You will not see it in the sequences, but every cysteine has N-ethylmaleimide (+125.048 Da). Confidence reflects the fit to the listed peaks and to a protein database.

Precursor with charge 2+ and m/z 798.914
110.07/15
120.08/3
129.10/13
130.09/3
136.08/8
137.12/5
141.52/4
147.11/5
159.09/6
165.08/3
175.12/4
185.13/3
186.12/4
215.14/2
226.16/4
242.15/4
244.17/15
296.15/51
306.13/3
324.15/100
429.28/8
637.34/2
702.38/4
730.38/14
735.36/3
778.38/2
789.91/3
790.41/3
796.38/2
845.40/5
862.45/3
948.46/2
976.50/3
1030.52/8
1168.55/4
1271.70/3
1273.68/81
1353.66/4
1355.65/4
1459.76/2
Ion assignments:
y1+ 147.11
y2+ 244.17
y4+ 429.28
y7+ 702.38
y12+ 1273.68
y12++ 637.34
y13+ 1459.76
y13++ 730.38
b2+ 324.15
b6+ 796.38
b10+ 1168.55
b12+ 1353.66
y1-H2O+ 129.10
y1-NH3+ 130.09
y2-H2O+ 226.16
b2-H2O+ 306.13
a2+ 296.15
p-H2O++ 789.91
p-NH3++ 790.41
int GK 186.12
imm(H) 110.07
imm(F) 120.08
imm(W) 159.09
Candidate: HWPFEVVSADGKPK
Match probability: 99%
Runners-up: none in contention
Molecular formula: C75H109N19O20
Monoisotopic mass: 1595.8096 Da
Explained intensity: 84%
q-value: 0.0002
Protein's organism: Drosophila melanogaster
Order not fixed by the main ion series: P3-V6, S8-D10, G11-K12

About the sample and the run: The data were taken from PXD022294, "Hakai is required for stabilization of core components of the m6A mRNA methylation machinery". The sample originates from Drosophila melanogaster. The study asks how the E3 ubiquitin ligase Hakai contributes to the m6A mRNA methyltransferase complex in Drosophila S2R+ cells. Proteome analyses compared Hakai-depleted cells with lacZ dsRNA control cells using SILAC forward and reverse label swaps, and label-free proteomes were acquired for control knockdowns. Conditions of this sample: strain: S2R+; material: cells; silac mix: Hakai knockdown (heavy) vs lacZ control knockdown (light), forward. Cleaved with trypsin. Instrument: Q Exactive Plus (fragmentation by HCD).